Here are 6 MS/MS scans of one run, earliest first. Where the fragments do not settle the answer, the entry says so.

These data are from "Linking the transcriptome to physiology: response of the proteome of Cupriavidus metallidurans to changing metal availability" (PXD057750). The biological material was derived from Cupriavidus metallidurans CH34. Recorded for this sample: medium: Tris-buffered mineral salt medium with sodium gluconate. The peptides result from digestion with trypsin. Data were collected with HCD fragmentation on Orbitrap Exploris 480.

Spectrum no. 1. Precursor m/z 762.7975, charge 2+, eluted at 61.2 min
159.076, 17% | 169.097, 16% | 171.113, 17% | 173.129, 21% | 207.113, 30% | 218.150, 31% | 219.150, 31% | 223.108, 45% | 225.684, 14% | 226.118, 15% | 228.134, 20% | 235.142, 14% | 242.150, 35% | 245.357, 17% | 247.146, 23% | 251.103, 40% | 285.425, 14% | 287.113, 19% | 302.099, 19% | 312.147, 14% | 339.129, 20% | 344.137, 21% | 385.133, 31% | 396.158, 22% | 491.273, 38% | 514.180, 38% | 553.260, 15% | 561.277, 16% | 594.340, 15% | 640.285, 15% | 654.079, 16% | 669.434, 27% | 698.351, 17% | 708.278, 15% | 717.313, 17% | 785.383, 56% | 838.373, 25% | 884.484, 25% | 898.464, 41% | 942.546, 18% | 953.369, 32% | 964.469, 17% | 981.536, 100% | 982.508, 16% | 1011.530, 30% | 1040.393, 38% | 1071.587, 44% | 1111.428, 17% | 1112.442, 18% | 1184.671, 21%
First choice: YSYASSGTC(cam)GFGHM
Confidence: 90%
Runners-up: none in contention
Elemental formula: C65H89N17O22S2
Theoretical neutral mass: 1523.5809 Da
Organism: Cupriavidus metallidurans
Neutral mass: 1523.580 Da
Residues the ladder does not order: Y1-S2, S6-F11, H13-M14
Ions assigned:
- y2, 287.113
- y3, 344.137
- y9, 953.369
- y10, 1040.393
- y11, 1111.428
- b2, 251.103
- b3-H2O, 396.158
- a2, 223.108

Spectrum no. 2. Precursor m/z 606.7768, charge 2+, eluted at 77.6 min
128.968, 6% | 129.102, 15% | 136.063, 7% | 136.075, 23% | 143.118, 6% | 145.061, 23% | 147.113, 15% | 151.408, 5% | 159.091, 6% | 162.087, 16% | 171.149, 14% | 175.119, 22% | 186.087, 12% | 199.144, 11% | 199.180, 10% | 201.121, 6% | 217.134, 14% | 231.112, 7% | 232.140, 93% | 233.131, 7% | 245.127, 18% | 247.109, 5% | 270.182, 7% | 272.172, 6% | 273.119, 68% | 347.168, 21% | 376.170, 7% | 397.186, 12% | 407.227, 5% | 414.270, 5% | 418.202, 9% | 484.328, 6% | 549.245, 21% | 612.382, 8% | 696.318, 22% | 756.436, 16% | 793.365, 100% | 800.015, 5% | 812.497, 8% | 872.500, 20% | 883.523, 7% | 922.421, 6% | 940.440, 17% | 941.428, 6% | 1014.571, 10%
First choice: SGQFPFMAN(deam)GR
Confidence: 99%
Runners-up: none in contention
Elemental formula: C53H77N15O16S
Theoretical neutral mass: 1211.5393 Da
Organism: Cupriavidus metallidurans
Neutral mass: 1211.539 Da
Residues the ladder does not order: S1-G2
Ions assigned:
- y1, 175.119
- y2, 232.140
- y3, 347.168
- y4, 418.202
- y5, 549.245
- y6, 696.318
- y7, 793.365
- y7^2+, 397.186
- y8, 940.440
- b2, 145.061
- b3, 273.119
- a3, 245.127
- internal-GQ, 186.087
- internal-PFM, 376.170

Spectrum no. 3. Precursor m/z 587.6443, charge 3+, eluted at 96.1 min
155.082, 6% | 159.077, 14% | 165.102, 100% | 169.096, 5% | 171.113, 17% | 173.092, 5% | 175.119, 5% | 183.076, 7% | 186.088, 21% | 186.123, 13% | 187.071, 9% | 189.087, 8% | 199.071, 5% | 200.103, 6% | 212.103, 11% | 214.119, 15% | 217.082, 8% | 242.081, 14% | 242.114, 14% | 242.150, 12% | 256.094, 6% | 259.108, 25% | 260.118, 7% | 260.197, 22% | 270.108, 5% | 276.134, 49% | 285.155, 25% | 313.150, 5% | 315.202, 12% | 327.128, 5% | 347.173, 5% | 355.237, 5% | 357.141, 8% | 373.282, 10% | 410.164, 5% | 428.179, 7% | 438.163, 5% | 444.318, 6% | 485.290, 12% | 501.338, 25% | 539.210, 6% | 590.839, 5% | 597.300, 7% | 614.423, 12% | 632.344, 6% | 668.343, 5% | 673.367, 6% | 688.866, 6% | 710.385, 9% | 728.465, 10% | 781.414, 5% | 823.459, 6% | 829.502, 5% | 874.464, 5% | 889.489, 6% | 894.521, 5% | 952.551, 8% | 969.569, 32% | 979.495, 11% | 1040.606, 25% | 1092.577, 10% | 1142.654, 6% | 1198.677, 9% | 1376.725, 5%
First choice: FQADTGTAGT(-h2o)TNLGALLK
Confidence: 75%
Runners-up: FQADTGTAGTT(-h2o)NLGALLK, 15%
Localization is not certain.
Organism: Cupriavidus metallidurans
Neutral mass: 1759.911 Da
Ions assigned under the best match:
- y2, 260.197
- y3, 373.282
- y4, 444.318
- y5, 501.338
- y6, 614.423
- y7, 728.465
- y8, 829.502
- y10, 969.569
- y10^2+, 485.290
- y11, 1040.606
- y13, 1198.677
- b2, 276.134
- b3, 347.173
- y10-NH3, 952.551
- y13-H2O^2+, 590.839
- b2-NH3, 259.108
- internal-AGT(-h2o), 212.103
- internal-GT(-h2o)T, 242.114
- internal-LGA, 242.150
- internal-NLG, 285.155
- internal-TAGT(-h2o), 313.150

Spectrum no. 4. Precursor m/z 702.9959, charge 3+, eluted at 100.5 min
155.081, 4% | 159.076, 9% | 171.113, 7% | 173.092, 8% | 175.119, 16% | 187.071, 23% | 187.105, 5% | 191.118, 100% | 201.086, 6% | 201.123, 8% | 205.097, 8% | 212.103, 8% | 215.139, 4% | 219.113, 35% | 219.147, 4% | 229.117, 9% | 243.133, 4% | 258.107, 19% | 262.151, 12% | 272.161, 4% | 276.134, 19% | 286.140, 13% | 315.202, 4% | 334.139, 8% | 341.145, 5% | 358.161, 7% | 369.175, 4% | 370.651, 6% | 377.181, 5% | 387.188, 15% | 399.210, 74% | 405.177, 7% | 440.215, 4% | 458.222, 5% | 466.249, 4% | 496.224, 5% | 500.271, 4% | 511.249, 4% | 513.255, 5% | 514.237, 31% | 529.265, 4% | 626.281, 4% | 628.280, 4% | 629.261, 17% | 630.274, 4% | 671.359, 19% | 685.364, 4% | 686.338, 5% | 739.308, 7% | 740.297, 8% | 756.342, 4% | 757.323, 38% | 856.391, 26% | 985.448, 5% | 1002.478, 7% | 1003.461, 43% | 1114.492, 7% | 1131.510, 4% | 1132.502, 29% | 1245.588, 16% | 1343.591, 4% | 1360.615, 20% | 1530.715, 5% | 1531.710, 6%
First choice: AFGEATGLDLEFVQDN(deam)HSR
Confidence: 95%
Runners-up: none in contention
Elemental formula: C91H135N25O33
Theoretical neutral mass: 2105.9654 Da
Organism: Cupriavidus metallidurans
Neutral mass: 2105.966 Da
Residues the ladder does not order: A1-F2, A5-T6, G7-L8
Ions assigned:
- y1, 175.119
- y2, 262.151
- y3, 399.210
- y4, 514.237
- y5, 629.261
- y6, 757.323
- y7, 856.391
- y8, 1003.461
- y9, 1132.502
- y10, 1245.588
- y11, 1360.615
- y13, 1530.715
- b2, 219.113
- b3, 276.134
- b4, 405.177
- y4-H2O, 496.224
- y6-H2O, 739.308
- y6-NH3, 740.297
- y6-NH3^2+, 370.651
- y8-H2O, 985.448
- y9-H2O, 1114.492
- y11-NH3, 1343.591
- a2, 191.118
- a4, 377.181
- internal-AT-H2O, 155.081
- internal-TG, 159.076
- internal-GL, 171.113
- internal-AT, 173.092
- internal-GE, 187.071
- internal-EA, 201.086
- internal-LD-CO, 201.123
- internal-FG, 205.097
- internal-LE-CO, 215.139
- internal-LD, 229.117
- internal-LE, 243.133
- internal-GEA, 258.107
- internal-TGL, 272.161
- internal-GLD, 286.140
- internal-FGE, 334.139
- internal-DLE, 358.161
- internal-TGLD, 387.188
- y13 13C, 1531.710

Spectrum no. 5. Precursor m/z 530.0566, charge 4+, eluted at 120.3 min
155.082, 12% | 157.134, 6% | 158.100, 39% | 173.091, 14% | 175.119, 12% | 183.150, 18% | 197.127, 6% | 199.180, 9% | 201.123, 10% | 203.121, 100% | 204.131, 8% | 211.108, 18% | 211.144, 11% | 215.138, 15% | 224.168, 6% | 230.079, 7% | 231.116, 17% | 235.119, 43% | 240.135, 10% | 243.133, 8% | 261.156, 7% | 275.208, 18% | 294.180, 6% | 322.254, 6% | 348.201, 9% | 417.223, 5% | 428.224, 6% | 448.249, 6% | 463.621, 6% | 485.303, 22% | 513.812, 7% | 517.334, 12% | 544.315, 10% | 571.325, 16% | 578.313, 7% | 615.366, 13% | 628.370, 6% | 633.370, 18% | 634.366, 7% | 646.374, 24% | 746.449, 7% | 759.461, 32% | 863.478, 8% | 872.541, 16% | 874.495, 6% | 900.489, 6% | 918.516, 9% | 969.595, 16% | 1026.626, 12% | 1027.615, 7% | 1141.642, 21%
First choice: MVPHLITALN(deam)GPLLELEKK
Confidence: 90%
Runners-up: none in contention
Elemental formula: C97H165N23O27S
Theoretical neutral mass: 2116.1966 Da
Organism: Cupriavidus metallidurans
Neutral mass: 2116.197 Da
Residues the ladder does not order: M1-V2, P3-L5, I6-A8, L16-E17
Ions assigned:
- y2, 275.208
- y4, 517.334
- y5, 646.374
- y6, 759.461
- y7, 872.541
- y8, 969.595
- y8^2+, 485.303
- y9, 1026.626
- y9^2+, 513.812
- y10, 1141.642
- y10^2+, 571.325
- b2, 231.116
- b5, 578.313
- b8, 863.478
- y5-H2O, 628.370
- a2, 203.121
- internal-GP, 155.082
- internal-TA, 173.091
- internal-PL-CO, 183.150
- internal-VP, 197.127
- internal-PL, 211.144
- internal-IT, 215.138
- internal-PH, 235.119
- internal-LE, 243.133
- internal-PHL, 348.201
- internal-PHLITA, 633.370

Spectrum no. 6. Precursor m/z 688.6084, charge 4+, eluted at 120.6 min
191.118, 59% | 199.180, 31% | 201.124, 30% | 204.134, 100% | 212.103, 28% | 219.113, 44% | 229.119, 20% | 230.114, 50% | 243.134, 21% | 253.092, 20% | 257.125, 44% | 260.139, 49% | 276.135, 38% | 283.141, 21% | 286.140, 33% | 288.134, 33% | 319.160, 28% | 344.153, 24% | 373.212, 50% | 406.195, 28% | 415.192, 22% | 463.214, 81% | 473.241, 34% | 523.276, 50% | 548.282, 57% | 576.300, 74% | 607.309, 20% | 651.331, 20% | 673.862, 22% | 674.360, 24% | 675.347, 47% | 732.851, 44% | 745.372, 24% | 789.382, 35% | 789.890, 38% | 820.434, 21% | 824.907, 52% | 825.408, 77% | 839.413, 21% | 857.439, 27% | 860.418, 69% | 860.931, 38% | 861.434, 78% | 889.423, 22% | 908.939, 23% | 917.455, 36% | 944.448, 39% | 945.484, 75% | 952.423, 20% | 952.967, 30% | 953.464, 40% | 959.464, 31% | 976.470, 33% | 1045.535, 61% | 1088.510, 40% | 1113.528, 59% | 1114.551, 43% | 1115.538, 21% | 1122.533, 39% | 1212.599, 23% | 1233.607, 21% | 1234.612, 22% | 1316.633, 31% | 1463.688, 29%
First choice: SDIPHVMN(deam)GLGVAIISTPQGLMTDRK
Confidence: 50%
Runners-up: none in contention
Neutral mass: 2750.404 Da
Ions assigned:
- y7, 820.434
- y9, 1045.535
- y9^2+, 523.276
- y11, 1233.607
- y12^2+, 673.862
- b9, 952.423
- b11, 1122.533
- y6-H2O^2+, 373.212
- y12^2+ 13C, 674.360
- y11 13C, 1234.612